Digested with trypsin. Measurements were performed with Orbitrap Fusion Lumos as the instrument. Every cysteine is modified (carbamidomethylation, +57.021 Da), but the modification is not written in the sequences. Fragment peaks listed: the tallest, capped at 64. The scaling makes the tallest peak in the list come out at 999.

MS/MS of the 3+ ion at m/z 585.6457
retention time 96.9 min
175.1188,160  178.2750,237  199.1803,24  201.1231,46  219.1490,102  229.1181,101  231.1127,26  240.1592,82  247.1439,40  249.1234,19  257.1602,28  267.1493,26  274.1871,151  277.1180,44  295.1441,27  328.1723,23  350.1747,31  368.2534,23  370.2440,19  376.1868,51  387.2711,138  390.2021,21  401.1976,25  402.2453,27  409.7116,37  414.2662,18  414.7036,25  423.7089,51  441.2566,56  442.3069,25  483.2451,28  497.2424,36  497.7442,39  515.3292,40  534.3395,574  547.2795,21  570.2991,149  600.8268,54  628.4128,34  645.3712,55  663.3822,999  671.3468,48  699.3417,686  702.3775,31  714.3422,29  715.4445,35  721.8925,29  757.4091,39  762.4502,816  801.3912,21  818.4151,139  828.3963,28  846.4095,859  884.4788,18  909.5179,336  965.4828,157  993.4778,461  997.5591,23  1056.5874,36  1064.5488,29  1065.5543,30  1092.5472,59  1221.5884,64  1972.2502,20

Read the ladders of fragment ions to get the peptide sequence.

The precursor at m/z 585.6457, charge 3+, has a neutral mass of 1753.915 Da.

y ladder as read from the C-terminus, with water plus a proton (19.018) as the base:
y1 175.1188: +156.1010 = R
y2 274.1871: +99.0683 = V
y3 387.2711: +113.0840 = L/I
y4 534.3395: +147.0684 = F
y5 663.3822: +129.0427 = E
y6 762.4502: +99.0680 = V
y7 909.5179: +147.0677 = F
y8 1056.5874: +147.0695 = F
Going from the last y ion to the whole peptide (MH+): 698.34 = an unresolved gap

b ladder as read from the N-terminus, with a proton (1.007) as the base:
b? 328.1723: +327.1650 = an unresolved gap
b? 441.2566: +113.0843 = L/I
b? 570.2991: +129.0425 = E
b? 699.3417: +129.0426 = E
b? 846.4095: +147.0678 = F
b? 993.4778: +147.0683 = F
b? 1092.5472: +99.0694 = V
b? 1221.5884: +129.0412 = E

Combined: <gap 327.1650>LEEFFVEFLVR. These steps give only the mass of each gap. Leu and Ile weigh the same, so both are written L.

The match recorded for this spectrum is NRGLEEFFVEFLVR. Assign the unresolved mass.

- NRG: calculated 327.166, observed 327.1650
The peptide's calculated mass is 1753.915 Da.

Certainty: 99%
Ion assignments: 175.1188 [y1], 274.1871 [y2], 387.2711 [y3], 534.3395 [y4], 663.3822 [y5], 762.4502 [y6], 909.5179 [y7], 1056.5874 [y8], 328.1723 [b3], 441.2566 [b4], 570.2991 [b5], 699.3417 [b6], 350.1747 [b6 2+], 846.4095 [b7], 423.7089 [b7 2+], 993.4778 [b8], 497.2424 [b8 2+], 1092.5472 [b9], 1221.5884 [b10], 257.1602 [y2-NH3], 370.2440 [y3-NH3], 645.3712 [y5-H2O], 828.3963 [b7-H2O], 414.7036 [b7-H2O 2+], 671.3468 [a6], 818.4151 [a7], 965.4828 [a8], 1064.5488 [a9], 201.1231 [internal-VE-CO], 219.1490 [internal-FV-CO], 229.1181 [internal-VE], 247.1439 [internal-FV], 249.1234 [internal-EF-CO], 267.1493 [internal-FF-CO], 277.1180 [internal-EF], 295.1441 [internal-FF], 376.1868 [internal-FVE], 390.2021 [internal-EFL], 497.7442 [b8 2+ isotope], 1065.5543 [a9 isotope]